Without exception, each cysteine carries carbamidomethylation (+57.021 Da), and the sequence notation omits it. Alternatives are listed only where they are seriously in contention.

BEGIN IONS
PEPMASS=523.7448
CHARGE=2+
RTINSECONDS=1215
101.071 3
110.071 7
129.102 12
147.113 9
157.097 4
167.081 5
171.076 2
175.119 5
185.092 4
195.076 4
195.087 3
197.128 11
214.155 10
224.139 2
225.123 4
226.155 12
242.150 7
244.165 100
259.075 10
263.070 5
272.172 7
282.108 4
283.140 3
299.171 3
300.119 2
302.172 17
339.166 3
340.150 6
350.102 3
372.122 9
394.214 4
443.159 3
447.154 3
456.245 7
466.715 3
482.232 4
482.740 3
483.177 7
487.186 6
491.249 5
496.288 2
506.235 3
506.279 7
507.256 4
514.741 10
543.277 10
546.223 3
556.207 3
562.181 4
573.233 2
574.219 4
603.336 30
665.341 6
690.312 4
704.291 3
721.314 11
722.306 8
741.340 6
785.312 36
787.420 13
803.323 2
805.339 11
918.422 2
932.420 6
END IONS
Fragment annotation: {"101.071": "a_1", "129.102": "y_1-H2O", "147.113": "y_1", "157.097": "int(SP-CO)", "167.081": "int(SP-H2O)", "185.092": "int(SP)", "214.155": "a_2", "224.139": "b_2-H2O", "225.123": "b_2-NH3", "226.155": "y_2-H2O", "242.150": "b_2", "244.165": "y_2", "263.070": "int(DM[+15.9949])", "282.108": "int(SPD-H2O)", "300.119": "int(SPD)", "339.166": "b_3-H2O", "340.150": "b_3-NH3", "350.102": "int(DM[+15.9949]S)", "447.154": "int(DM[+15.9949]SP)", "456.245": "y_4", "487.186": "b_4-NH3", "514.741": "precursor-H2O++", "543.277": "y_5", "573.233": "b_5-H2O", "574.219": "b_5-NH3", "690.312": "y_6", "741.340": "y_7-CH4SO", "785.312": "b_7-H2O", "803.323": "b_7", "805.339": "y_7", "918.422": "y_8"}
Sequences that fit:
1. QLDM[+15.9949]SPDPK - firm, 99%
Modifications: oxidation on M4
Theoretical neutral mass: 1045.4750 Da
Share of listed intensity explained: 58%
Bond coverage: 7 of 8
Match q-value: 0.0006
From protein: Collagen alpha-3(VI) chain (COL6A3, P12111)
Species: Homo sapiens
Measured neutral mass: 1045.475 Da

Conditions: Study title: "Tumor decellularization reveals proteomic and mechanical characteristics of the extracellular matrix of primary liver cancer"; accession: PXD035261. The sample was obtained from Homo sapiens. Proteolysis: trypsin. Spectra were recorded on Orbitrap Fusion Lumos using HCD fragmentation.